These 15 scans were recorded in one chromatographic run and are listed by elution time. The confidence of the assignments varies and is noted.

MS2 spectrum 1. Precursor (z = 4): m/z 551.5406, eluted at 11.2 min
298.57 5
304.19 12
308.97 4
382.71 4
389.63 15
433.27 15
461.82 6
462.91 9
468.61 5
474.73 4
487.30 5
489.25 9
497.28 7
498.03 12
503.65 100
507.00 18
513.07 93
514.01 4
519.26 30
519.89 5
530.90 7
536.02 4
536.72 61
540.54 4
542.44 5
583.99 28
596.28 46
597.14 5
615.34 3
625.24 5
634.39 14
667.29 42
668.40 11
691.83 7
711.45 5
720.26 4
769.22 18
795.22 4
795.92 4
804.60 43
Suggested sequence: [TMT6plex]-K[TMT6plex]HEAIETDT[Dehydrated]AAYEER
Estimated confidence: moderate, 70%
Other contenders: [TMT6plex]-K[TMT6plex]HEAIETD[Dehydrated]TAAYEER (very low, 5%); [TMT6plex]-K[TMT6plex]HEAIE[Dehydrated]TDTAAYEER (very low, 5%)
Positional isomers that this scan does not fully resolve.
Peak labels, taking the likeliest candidate:
298.57 5 ?
304.19 12 y2
308.97 4 ?
382.71 4 ?
389.63 15 ?
433.27 15 y3
461.82 6 ?
462.91 9 b4++
468.61 5 ?
474.73 4 ?
487.30 5 ?
489.25 9 ?
497.28 7 ?
498.03 12 ?
503.65 100 ?
507.00 18 ?
513.07 93 b10+++
514.01 4 ?
519.26 30 y9++ or b5++
519.89 5 ?
530.90 7 ?
536.02 4 ?
536.72 61 b11+++
540.54 4 ?
542.44 5 ?
583.99 28 y10++ or b6++
596.28 46 y4
597.14 5 y4 isotope
615.34 3 ?
625.24 5 ?
634.39 14 b7++ or b13+++
667.29 42 y5
668.40 11 y5 isotope
691.83 7 b8++
711.45 5 ?
720.26 4 y6-H2O
769.22 18 b10++
795.22 4 ?
795.92 4 ?
804.60 43 b11++

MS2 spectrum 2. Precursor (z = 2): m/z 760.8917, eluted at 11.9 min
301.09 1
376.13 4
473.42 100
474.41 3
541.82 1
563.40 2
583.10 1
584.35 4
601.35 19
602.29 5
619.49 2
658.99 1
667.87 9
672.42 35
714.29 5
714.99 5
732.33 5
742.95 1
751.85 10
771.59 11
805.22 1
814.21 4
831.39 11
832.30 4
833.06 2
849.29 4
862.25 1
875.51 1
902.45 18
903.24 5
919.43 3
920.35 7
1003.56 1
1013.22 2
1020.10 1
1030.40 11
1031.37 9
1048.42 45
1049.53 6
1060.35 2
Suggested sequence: SVNC[Carbamidomethyl]GTMVAQPK[TMT6plex]
Estimated confidence: very high, 99%
Other contenders: n/a
PTMs: carbamidomethylation on C4 and a TMT 6/10/11-plex tag on K12
Share of listed intensity explained: 83%
Residues the ladder does not order: S1-V2, C4-T6
Peak labels:
301.09 1 b3
376.13 4 y1
473.42 100 y2
474.41 3 y2 isotope
541.82 1 ?
563.40 2 ?
583.10 1 ?
584.35 4 y3-NH3
601.35 19 y3
602.29 5 ?
619.49 2 ?
658.99 1 ?
667.87 9 y10++
672.42 35 y4
714.29 5 ?
714.99 5 ?
732.33 5 b7-H2O
742.95 1 ?
751.85 10 p-H2O++
771.59 11 y5
805.22 1 ?
814.21 4 ?
831.39 11 b8-H2O
832.30 4 ?
833.06 2 ?
849.29 4 b8
862.25 1 ?
875.51 1 ?
902.45 18 y6
903.24 5 ?
919.43 3 ?
920.35 7 b9
1003.56 1 ?
1013.22 2 ?
1020.10 1 ?
1030.40 11 b10-H2O
1031.37 9 ?
1048.42 45 b10
1049.53 6 b10 isotope
1060.35 2 ?

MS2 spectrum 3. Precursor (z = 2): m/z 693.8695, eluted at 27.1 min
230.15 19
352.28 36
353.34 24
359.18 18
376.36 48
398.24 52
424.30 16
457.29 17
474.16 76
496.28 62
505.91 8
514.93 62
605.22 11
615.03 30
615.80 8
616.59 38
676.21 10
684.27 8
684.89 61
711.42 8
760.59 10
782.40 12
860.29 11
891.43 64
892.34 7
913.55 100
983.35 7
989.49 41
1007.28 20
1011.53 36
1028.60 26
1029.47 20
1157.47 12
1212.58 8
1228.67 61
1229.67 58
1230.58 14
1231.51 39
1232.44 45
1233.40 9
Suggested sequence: [TMT6plex]-EDMAALEK[TMT6plex] with a sodium ion in place of a proton (+21.982 Da); the site is not settled
Estimated confidence: high, 90%
Other contenders: n/a
Peak labels:
230.15 19 ?
352.28 36 ?
353.34 24 ?
359.18 18 b1
376.36 48 y1
398.24 52 ?
424.30 16 ?
457.29 17 y6++ or b2-NH3
474.16 76 b2
496.28 62 ?
505.91 8 y7-H2O++
514.93 62 y7++
605.22 11 b3
615.03 30 ?
615.80 8 ?
616.59 38 ?
676.21 10 ?
684.27 8 ?
684.89 61 p-H2O++
711.42 8 y4
760.59 10 ?
782.40 12 y5
860.29 11 ?
891.43 64 ?
892.34 7 ?
913.55 100 y6
983.35 7 ?
989.49 41 ?
1007.28 20 ?
1011.53 36 b7
1028.60 26 y7
1029.47 20 y7 isotope
1157.47 12 ?
1212.58 8 ?
1228.67 61 ?
1229.67 58 ?
1230.58 14 ?
1231.51 39 ?
1232.44 45 ?
1233.40 9 ?

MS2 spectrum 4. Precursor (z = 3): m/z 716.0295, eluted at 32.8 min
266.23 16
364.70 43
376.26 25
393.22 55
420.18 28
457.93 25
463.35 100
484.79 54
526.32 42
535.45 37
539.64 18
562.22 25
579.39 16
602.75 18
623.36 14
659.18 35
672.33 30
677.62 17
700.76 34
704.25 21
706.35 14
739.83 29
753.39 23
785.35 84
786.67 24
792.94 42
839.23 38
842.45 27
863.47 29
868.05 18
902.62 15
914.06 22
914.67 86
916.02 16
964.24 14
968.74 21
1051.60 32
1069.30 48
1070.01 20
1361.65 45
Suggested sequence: [TMT6plex]-EYGPYETYEGS[Dehydrated]PVSK[TMT6plex]
Estimated confidence: moderate, 65%
Other contenders: [TMT6plex]-EYGPYETYE[Dehydrated]GSPVSK[TMT6plex] (very low, 10%)
Positional isomers that this scan does not fully resolve.
Peak labels, taking the likeliest candidate:
266.23 16 ?
364.70 43 y5++
376.26 25 y1
393.22 55 y6++
420.18 28 b5++
457.93 25 y7++
463.35 100 y2
484.79 54 b6++
526.32 42 b7-H2O++
535.45 37 b7++
539.64 18 y8++
562.22 25 y3
579.39 16 b3
602.75 18 ?
623.36 14 ?
659.18 35 y4
672.33 30 b9-H2O++
677.62 17 ?
700.76 34 b10-H2O++
704.25 21 ?
706.35 14 ?
739.83 29 ?
753.39 23 ?
785.35 84 y6
786.67 24 ?
792.94 42 b12++
839.23 38 b5
842.45 27 b13++
863.47 29 ?
868.05 18 ?
902.62 15 ?
914.06 22 ?
914.67 86 ?
916.02 16 ?
964.24 14 ?
968.74 21 ?
1051.60 32 ?
1069.30 48 b7
1070.01 20 ?
1361.65 45 b9

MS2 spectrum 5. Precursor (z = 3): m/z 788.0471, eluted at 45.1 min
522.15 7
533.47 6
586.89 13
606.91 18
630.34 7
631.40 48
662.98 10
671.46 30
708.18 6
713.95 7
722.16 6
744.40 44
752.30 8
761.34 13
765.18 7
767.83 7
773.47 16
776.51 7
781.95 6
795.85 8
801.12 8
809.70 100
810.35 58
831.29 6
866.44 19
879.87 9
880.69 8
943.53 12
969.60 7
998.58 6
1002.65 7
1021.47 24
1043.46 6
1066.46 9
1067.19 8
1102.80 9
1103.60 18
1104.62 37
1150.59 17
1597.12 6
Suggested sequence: [TMT6plex]-SC[Carbamidomethyl]GSSTPDEFPSDIPGTK[TMT6plex] with a sodium ion in place of a proton (+21.982 Da); the site is not settled
Estimated confidence: low, 40%
Other contenders: n/a
Peak labels:
522.15 7 ?
533.47 6 y8++
586.89 13 ?
606.91 18 y9++
630.34 7 ?
631.40 48 y4
662.98 10 ?
671.46 30 y10++
708.18 6 b5
713.95 7 ?
722.16 6 ?
744.40 44 y5
752.30 8 ?
761.34 13 ?
765.18 7 ?
767.83 7 ?
773.47 16 ?
776.51 7 ?
781.95 6 ?
795.85 8 ?
801.12 8 b13-H2O++
809.70 100 b13++
810.35 58 ?
831.29 6 ?
866.44 19 b14++
879.87 9 ?
880.69 8 ?
943.53 12 y16++ or b16++
969.60 7 ?
998.58 6 ?
1002.65 7 ?
1021.47 24 b8
1043.46 6 ?
1066.46 9 ?
1067.19 8 ?
1102.80 9 ?
1103.60 18 ?
1104.62 37 ?
1150.59 17 b9
1597.12 6 ?

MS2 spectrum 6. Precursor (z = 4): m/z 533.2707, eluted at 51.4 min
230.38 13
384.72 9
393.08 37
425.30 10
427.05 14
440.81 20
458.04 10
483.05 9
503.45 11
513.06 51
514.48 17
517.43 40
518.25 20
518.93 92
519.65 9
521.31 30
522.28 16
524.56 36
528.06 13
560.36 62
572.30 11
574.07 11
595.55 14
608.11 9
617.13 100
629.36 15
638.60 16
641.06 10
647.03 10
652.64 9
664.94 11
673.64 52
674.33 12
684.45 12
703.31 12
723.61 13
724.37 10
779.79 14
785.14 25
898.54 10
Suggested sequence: [TMT6plex]-QYYTLLNQAPDM[Oxidation]LHR plus a sodium ion in place of a proton (+21.982 Da), site not determined
Estimated confidence: high, 90%
Other contenders: n/a
Peak labels:
230.38 13 ?
384.72 9 ?
393.08 37 ?
425.30 10 y3
427.05 14 ?
440.81 20 ?
458.04 10 ?
483.05 9 y12+++
503.45 11 y8++
513.06 51 ?
514.48 17 ?
517.43 40 ?
518.25 20 ?
518.93 92 ?
519.65 9 ?
521.31 30 b2
522.28 16 ?
524.56 36 ?
528.06 13 ?
560.36 62 y9++
572.30 11 y4
574.07 11 ?
595.55 14 ?
608.11 9 ?
617.13 100 y10++
629.36 15 ?
638.60 16 ?
641.06 10 ?
647.03 10 ?
652.64 9 ?
664.94 11 ?
673.64 52 y11++
674.33 12 ?
684.45 12 b3
703.31 12 ?
723.61 13 ?
724.37 10 ?
779.79 14 b11++
785.14 25 ?
898.54 10 b5

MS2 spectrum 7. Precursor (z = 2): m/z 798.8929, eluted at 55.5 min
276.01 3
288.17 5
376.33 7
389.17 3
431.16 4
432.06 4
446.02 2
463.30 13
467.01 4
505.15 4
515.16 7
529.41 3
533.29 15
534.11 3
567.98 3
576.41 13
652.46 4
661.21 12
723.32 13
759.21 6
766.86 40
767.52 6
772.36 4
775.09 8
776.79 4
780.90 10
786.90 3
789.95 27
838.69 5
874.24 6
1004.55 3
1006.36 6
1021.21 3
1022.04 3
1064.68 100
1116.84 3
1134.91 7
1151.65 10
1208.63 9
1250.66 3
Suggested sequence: C[Carbamidomethyl]DLGSPEDFLSK[TMT6plex]
Estimated confidence: very high, 99%
Other contenders: n/a
PTMs: carbamidomethylation on C1 and a TMT 6/10/11-plex tag on K12
Share of listed intensity explained: 67%
Residues the ladder does not order: C1-D2, P6-E7
Peak labels:
276.01 3 b2
288.17 5 ?
376.33 7 y1
389.17 3 b3
431.16 4 ?
432.06 4 ?
446.02 2 b4
463.30 13 y2
467.01 4 ?
505.15 4 a5
515.16 7 b5-H2O
529.41 3 ?
533.29 15 b5
534.11 3 b5 isotope
567.98 3 ?
576.41 13 y3
652.46 4 ?
661.21 12 y10++
723.32 13 y4
759.21 6 b7
766.86 40 ?
767.52 6 ?
772.36 4 ?
775.09 8 ?
776.79 4 ?
780.90 10 ?
786.90 3 ?
789.95 27 p-H2O++
838.69 5 y5
874.24 6 b8
1004.55 3 ?
1006.36 6 ?
1021.21 3 ?
1022.04 3 ?
1064.68 100 y7
1116.84 3 ?
1134.91 7 ?
1151.65 10 y8
1208.63 9 y9
1250.66 3 ?

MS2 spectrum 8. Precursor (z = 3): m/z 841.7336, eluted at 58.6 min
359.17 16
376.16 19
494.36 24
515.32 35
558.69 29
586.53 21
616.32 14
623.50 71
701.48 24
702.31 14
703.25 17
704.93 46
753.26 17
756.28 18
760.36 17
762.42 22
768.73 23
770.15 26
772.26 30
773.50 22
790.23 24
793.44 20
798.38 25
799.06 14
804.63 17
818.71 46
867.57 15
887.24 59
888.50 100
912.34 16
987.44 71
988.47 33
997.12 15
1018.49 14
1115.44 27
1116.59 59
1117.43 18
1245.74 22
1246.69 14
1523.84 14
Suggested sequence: [TMT6plex]-VWTSGQVEEYDLD[Dehydrated]ADDINSR
Estimated confidence: low, 40%
Other contenders: [TMT6plex]-VWTSGQVEEYDLDADD[Dehydrated]INSR (very low, 25%); [TMT6plex]-VWTSGQVEEYD[Dehydrated]LDADDINSR (very low, 10%); [TMT6plex]-VWTSGQVEEYDLDAD[Dehydrated]DINSR (very low, 10%)
Positional isomers that this scan does not fully resolve.
Peak labels, taking the likeliest candidate:
359.17 16 y3-NH3
376.16 19 y3
494.36 24 b7++
515.32 35 b2
558.69 29 y10++ or b8++
586.53 21 ?
616.32 14 b3
623.50 71 b9++
701.48 24 ?
702.31 14 ?
703.25 17 b4
704.93 46 b10++
753.26 17 b11-H2O++
756.28 18 ?
760.36 17 b5
762.42 22 b11++
768.73 23 y13++
770.15 26 ?
772.26 30 ?
773.50 22 ?
790.23 24 y7
793.44 20 ?
798.38 25 ?
799.06 14 ?
804.63 17 ?
818.71 46 y14++ or b12++
867.57 15 b13++
887.24 59 y8
888.50 100 b6
912.34 16 ?
987.44 71 b7
988.47 33 b7 isotope
997.12 15 ?
1018.49 14 ?
1115.44 27 y10
1116.59 59 b8
1117.43 18 b8 isotope
1245.74 22 b9
1246.69 14 b9 isotope
1523.84 14 b11

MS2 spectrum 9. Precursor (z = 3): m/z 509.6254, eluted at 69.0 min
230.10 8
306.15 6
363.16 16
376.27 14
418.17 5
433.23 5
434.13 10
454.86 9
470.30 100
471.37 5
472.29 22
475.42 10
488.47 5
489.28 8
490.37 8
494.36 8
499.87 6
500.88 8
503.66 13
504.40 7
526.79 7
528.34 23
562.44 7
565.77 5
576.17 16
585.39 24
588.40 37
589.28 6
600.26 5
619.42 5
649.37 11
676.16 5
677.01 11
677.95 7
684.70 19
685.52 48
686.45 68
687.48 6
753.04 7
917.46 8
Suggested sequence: [TMT6plex]-IEQAMDLVK[TMT6plex], carrying a sodium ion in place of a proton (+21.982 Da) at an undetermined site
Estimated confidence: high, 90%
Other contenders: n/a
Peak labels:
230.10 8 ?
306.15 6 ?
363.16 16 y4++
376.27 14 y1
418.17 5 ?
433.23 5 ?
434.13 10 ?
454.86 9 ?
470.30 100 b6++
471.37 5 ?
472.29 22 b2
475.42 10 y2
488.47 5 ?
489.28 8 ?
490.37 8 ?
494.36 8 ?
499.87 6 ?
500.88 8 ?
503.66 13 p-H2O+++
504.40 7 ?
526.79 7 b7++
528.34 23 y7++
562.44 7 ?
565.77 5 ?
576.17 16 b8++
585.39 24 ?
588.40 37 y3
589.28 6 y3 isotope
600.26 5 b3
619.42 5 ?
649.37 11 ?
676.16 5 ?
677.01 11 ?
677.95 7 ?
684.70 19 ?
685.52 48 ?
686.45 68 ?
687.48 6 ?
753.04 7 ?
917.46 8 ?

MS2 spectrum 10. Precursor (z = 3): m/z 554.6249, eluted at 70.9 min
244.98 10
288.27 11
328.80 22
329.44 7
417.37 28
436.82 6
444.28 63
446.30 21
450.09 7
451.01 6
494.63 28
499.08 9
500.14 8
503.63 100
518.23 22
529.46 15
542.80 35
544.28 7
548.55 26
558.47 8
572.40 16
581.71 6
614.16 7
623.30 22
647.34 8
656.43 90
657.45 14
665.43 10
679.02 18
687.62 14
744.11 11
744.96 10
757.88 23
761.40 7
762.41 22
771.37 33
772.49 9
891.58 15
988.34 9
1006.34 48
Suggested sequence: [TMT6plex]-VDLVDEN[Ammonia-loss]FTELR
Estimated confidence: moderate, 75%
Other contenders: n/a
Peak labels:
244.98 10 ?
288.27 11 y2
328.80 22 ?
329.44 7 b1
417.37 28 y3
436.82 6 ?
444.28 63 b2
446.30 21 y7++
450.09 7 ?
451.01 6 ?
494.63 28 ?
499.08 9 b7++
500.14 8 ?
503.63 100 y8++
518.23 22 y4
529.46 15 a3
542.80 35 ?
544.28 7 y9-H2O++
548.55 26 ?
558.47 8 ?
572.40 16 ?
581.71 6 ?
614.16 7 ?
623.30 22 b9++
647.34 8 y5-H2O
656.43 90 b4
657.45 14 b4 isotope
665.43 10 y5
679.02 18 b10-H2O++
687.62 14 ?
744.11 11 ?
744.96 10 ?
757.88 23 ?
761.40 7 ?
762.41 22 y6
771.37 33 b5
772.49 9 b5 isotope
891.58 15 y7
988.34 9 ?
1006.34 48 y8

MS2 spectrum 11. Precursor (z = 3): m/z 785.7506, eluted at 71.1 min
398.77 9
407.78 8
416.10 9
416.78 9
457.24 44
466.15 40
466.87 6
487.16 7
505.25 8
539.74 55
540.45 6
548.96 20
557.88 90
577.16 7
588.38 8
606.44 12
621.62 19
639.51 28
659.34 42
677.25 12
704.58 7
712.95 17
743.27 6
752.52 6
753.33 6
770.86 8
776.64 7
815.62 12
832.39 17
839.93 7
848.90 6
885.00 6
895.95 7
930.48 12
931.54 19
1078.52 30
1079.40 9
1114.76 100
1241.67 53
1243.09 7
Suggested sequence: unknown

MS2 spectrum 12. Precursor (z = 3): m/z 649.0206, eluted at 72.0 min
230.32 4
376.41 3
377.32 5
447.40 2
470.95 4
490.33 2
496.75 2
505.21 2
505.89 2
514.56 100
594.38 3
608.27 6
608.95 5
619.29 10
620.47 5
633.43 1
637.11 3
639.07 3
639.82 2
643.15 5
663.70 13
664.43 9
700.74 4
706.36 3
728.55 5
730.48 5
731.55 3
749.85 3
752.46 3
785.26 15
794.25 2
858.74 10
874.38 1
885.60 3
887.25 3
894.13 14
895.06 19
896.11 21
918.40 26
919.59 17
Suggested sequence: none found

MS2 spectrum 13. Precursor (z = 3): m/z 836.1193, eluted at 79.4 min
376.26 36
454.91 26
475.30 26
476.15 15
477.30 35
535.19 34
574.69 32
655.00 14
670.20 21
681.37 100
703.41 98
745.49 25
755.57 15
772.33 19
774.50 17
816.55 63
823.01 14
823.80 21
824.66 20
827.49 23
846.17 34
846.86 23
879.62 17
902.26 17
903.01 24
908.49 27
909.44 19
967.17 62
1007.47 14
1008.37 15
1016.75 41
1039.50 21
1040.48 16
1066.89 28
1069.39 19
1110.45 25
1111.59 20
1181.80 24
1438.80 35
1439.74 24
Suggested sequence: [TMT6plex]-GFTPLYMAAQEN[Deamidated]HLEVVK[TMT6plex]
Estimated confidence: moderate, 80%
Other contenders: [TMT6plex]-GFTPLYMAAQ[Deamidated]ENHLEVVK[TMT6plex] (very low, 10%)
Positional isomers that this scan does not fully resolve.
Peak labels, taking the likeliest candidate:
376.26 36 y1
454.91 26 b6++
475.30 26 y2
476.15 15 ?
477.30 35 y6++
535.19 34 b3 or y7++
574.69 32 ?
655.00 14 ?
670.20 21 ?
681.37 100 ?
703.41 98 y4
745.49 25 b5
755.57 15 ?
772.33 19 ?
774.50 17 ?
816.55 63 y5
823.01 14 ?
823.80 21 ?
824.66 20 ?
827.49 23 ?
846.17 34 b13++
846.86 23 ?
879.62 17 ?
902.26 17 b14++
903.01 24 ?
908.49 27 b6
909.44 19 b6 isotope
967.17 62 b15++
1007.47 14 b16-H2O++
1008.37 15 ?
1016.75 41 b16++
1039.50 21 b7
1040.48 16 b7 isotope
1066.89 28 ?
1069.39 19 ?
1110.45 25 y17++ or b8
1111.59 20 ?
1181.80 24 ?
1438.80 35 b11
1439.74 24 b11 isotope

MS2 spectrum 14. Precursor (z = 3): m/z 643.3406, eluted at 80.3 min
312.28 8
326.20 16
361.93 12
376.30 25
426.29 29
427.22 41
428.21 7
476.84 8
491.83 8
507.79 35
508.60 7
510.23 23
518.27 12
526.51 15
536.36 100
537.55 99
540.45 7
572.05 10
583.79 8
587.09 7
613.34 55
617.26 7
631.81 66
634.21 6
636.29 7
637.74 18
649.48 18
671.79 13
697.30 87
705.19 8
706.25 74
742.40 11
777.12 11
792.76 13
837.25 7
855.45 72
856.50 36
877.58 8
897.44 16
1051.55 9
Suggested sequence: [TMT6plex]-YGYEIPVD[Dehydrated]MLC[Carbamidomethyl]K[TMT6plex]
Estimated confidence: moderate, 65%
Other contenders: n/a
Peak labels:
312.28 8 ?
326.20 16 ?
361.93 12 ?
376.30 25 y1
426.29 29 ?
427.22 41 ?
428.21 7 ?
476.84 8 b6++
491.83 8 ?
507.79 35 ?
508.60 7 ?
510.23 23 ?
518.27 12 y2-H2O
526.51 15 b7++
536.36 100 y2
537.55 99 ?
540.45 7 ?
572.05 10 ?
583.79 8 ?
587.09 7 ?
613.34 55 b3
617.26 7 ?
631.81 66 ?
634.21 6 ?
636.29 7 ?
637.74 18 p-H2O+++
649.48 18 y3
671.79 13 ?
697.30 87 b10++
705.19 8 ?
706.25 74 ?
742.40 11 b4
777.12 11 b11++
792.76 13 ?
837.25 7 ?
855.45 72 b5
856.50 36 b5 isotope
877.58 8 y5
897.44 16 ?
1051.55 9 b7

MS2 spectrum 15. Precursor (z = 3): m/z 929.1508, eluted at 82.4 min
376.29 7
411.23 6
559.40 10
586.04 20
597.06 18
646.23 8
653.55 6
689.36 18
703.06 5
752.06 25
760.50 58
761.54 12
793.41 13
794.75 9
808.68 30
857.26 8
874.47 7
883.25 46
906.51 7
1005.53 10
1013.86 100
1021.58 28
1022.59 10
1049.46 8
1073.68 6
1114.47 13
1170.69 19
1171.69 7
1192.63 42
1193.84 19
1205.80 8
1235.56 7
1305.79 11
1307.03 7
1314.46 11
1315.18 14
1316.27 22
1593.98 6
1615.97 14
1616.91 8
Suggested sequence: [TMT6plex]-SLESFLDC[Carbamidomethyl]SLVLPPTDAPSEK[TMT6plex] and a sodium ion in place of a proton (+21.982 Da), position not fixed by the fragments
Estimated confidence: high, 90%
Other contenders: n/a
Peak labels:
376.29 7 y1
411.23 6 ?
559.40 10 b3
586.04 20 ?
597.06 18 y9++
646.23 8 ?
653.55 6 y10++
689.36 18 y4
703.06 5 y11++
752.06 25 ?
760.50 58 y5
761.54 12 y5 isotope
793.41 13 b5
794.75 9 ?
808.68 30 ?
857.26 8 ?
874.47 7 ?
883.25 46 y14++
906.51 7 b6
1005.53 10 ?
1013.86 100 b16++
1021.58 28 b7
1022.59 10 b7 isotope
1049.46 8 b17++
1073.68 6 ?
1114.47 13 y18++
1170.69 19 ?
1171.69 7 ?
1192.63 42 y9
1193.84 19 ?
1205.80 8 b20++
1235.56 7 y20++
1305.79 11 y10
1307.03 7 ?
1314.46 11 ?
1315.18 14 ?
1316.27 22 ?
1593.98 6 b12
1615.97 14 ?
1616.91 8 ?

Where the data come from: Species in the dataset: Homo sapiens and Mus musculus. The sample: material: sorted blood reticulocytes; method: TMT multiplexed, SPS-MS3 with FAIMS; fraction: BPRP fraction 09. Cleavage enzyme: trypsin. The fragments were produced by CID. Expect fragment mass errors of up to 0.5 m/z.